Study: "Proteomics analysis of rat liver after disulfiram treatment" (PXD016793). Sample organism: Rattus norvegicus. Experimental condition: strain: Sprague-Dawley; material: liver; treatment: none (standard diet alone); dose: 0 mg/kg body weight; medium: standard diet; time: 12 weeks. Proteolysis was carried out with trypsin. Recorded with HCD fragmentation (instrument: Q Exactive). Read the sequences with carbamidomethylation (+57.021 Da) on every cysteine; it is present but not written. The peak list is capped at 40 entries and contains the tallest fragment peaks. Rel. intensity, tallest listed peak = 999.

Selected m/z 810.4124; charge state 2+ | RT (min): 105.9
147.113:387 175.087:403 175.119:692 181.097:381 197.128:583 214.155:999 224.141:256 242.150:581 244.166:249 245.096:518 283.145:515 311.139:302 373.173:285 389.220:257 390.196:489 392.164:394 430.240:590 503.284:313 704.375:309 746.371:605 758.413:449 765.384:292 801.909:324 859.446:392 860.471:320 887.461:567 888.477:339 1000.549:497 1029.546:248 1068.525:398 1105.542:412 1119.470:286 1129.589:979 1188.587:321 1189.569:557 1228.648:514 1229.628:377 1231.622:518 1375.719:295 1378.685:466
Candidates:
1. M[Oxidation]PFVELETNLPASR (99%)
PTMs: oxidation on M1
Chemical formula: C71H114N18O23S
Precursor error: +4.8 ppm
Matched intensity: 35%
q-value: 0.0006
Source protein: D-dopachrome decarboxylase (Ddt, P80254)
Position in protein: 1-14
Organism: Rattus norvegicus
Measured neutral mass: 1618.810 Da
Order not fixed by the main ion series: M1-P2, T8-L10, P11-S13
Labelled peaks:
175.119 → y1
181.097 → b2-64
245.096 → b2
392.164 → b3
430.240 → y4
758.413 → y7
801.909 → p-17^2
887.461 → y8
1000.549 → y9
1129.589 → y10
1228.648 → y11
1375.719 → y12